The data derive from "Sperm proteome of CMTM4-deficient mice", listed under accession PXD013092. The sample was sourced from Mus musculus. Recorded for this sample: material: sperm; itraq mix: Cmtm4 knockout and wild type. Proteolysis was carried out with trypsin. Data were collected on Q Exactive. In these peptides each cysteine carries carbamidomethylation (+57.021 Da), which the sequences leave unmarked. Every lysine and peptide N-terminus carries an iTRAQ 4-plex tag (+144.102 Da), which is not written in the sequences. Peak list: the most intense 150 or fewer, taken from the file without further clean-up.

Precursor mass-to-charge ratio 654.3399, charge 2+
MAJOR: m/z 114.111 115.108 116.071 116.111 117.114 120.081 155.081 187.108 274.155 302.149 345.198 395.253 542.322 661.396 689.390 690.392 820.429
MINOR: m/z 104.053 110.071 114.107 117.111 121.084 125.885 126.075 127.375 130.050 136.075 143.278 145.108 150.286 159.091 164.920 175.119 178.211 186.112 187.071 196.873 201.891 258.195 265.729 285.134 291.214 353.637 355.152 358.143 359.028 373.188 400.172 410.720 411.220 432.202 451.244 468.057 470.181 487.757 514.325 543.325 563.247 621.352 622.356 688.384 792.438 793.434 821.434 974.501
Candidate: LHFFMPGFAP
Confidence in the match: near certain
Other possibilities: none
Modified residues: only the fixed ones
Formula: C63[13C]3H90N13[15N]O12S
Calculated monoisotopic mass: 1306.6654 Da
Mass error: -0.1 ppm
Share of listed intensity explained: 71%
Cleavages seen: 7 of 9
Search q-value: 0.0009
Neutral mass: 1306.665 Da
Interpreted peaks: y(2) = 187.108 | b(1) = 258.195 | b(2) = 395.253 | b(3) = 542.322 | b(4) = 689.390 | b(5) = 820.429 | b(5)++ = 410.720 | b(7) = 974.501 | b(7)++ = 487.757 | y(4)-H2O = 373.188 | a(3) = 514.325 | a(4) = 661.396 | a(5) = 792.438 | int PG = 155.081 | int HF = 285.134 | int PGF = 302.149 | int HFF = 432.202 | int HFFM = 563.247 | imm. M = 104.053 | imm. H = 110.071 | imm. F = 120.081 | cleaved tag = 145.108 | reporter = 114.107 | reporter = 114.111 | reporter = 115.108 | reporter = 116.111 | reporter = 117.111 | reporter = 117.114 | imm. F iso1 = 121.084 | b(5)++ iso1 = 411.220 | b(3) iso1 = 543.325 | b(4) iso1 = 690.392 | a(5) iso1 = 793.434 | b(5) iso1 = 821.434